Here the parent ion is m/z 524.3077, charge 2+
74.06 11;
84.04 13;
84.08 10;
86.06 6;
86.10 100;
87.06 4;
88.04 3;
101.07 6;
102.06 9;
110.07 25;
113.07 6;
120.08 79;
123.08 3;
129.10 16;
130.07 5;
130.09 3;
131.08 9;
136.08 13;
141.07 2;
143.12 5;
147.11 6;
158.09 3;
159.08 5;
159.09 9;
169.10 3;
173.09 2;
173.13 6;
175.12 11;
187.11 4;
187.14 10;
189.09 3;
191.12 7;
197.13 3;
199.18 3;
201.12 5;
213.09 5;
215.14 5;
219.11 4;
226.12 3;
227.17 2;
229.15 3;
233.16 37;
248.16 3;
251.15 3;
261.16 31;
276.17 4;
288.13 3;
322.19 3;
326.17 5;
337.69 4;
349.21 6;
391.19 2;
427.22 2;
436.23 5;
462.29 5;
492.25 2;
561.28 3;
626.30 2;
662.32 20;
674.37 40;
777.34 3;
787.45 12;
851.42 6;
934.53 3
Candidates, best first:
1) LFIPN[+0.9840]ITTK - very strong
PTMs: deamidation on N5; Calculated monoisotopic mass: 1046.6012 Da; Mass error: -0.3 ppm; Intensity explained: 62%; Protein match: Cell adhesion molecule CEACAM8 (CEACAM8, P31997); Taxon: Homo sapiens; Observed mass: 1046.601 Da; Order not fixed by the main ion series: P4-N5
Assignments:
74.06 11 imm T;
84.04 13 ?;
84.08 10 imm K-NH3;
86.06 6 ?;
86.10 100 imm L/I;
87.06 4 ?;
88.04 3 ?;
101.07 6 ?;
102.06 9 ?;
110.07 25 ?;
113.07 6 ?;
120.08 79 imm F;
123.08 3 ?;
129.10 16 y1-H2O;
130.07 5 ?;
130.09 3 y1-NH3;
131.08 9 ?;
136.08 13 ?;
141.07 2 ?;
143.12 5 ?;
147.11 6 y1;
158.09 3 ?;
159.08 5 ?;
159.09 9 ?;
169.10 3 ?;
173.09 2 ?;
173.13 6 ?;
175.12 11 ?;
187.11 4 ?;
187.14 10 internal IT-CO;
189.09 3 ?;
191.12 7 ?;
197.13 3 internal IT-H2O;
199.18 3 ?;
201.12 5 ?;
213.09 5 internal PN[+0.9840];
215.14 5 internal IT;
219.11 4 ?;
226.12 3 ?;
227.17 2 ?;
229.15 3 ?;
233.16 37 a2;
248.16 3 y2;
251.15 3 ?;
261.16 31 b2;
276.17 4 ?;
288.13 3 ?;
322.19 3 ?;
326.17 5 internal IPN[+0.9840];
337.69 4 y6++;
349.21 6 y3;
391.19 2 ?;
427.22 2 internal PN[+0.9840]IT;
436.23 5 ?;
462.29 5 y4;
492.25 2 ?;
561.28 3 ?;
626.30 2 ?;
662.32 20 ?;
674.37 40 y6;
777.34 3 ?;
787.45 12 y7;
851.42 6 ?;
934.53 3 y8

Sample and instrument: Sampled organism(s): Homo sapiens. Sample conditions: material: lung tissue; clinical group: adjacent non-malignant lung tissue; method: nanoLC-MS/MS, Q Exactive Plus, data-dependent, label-free. The peptides come from proteins digested with trypsin. Fragmentation method: HCD.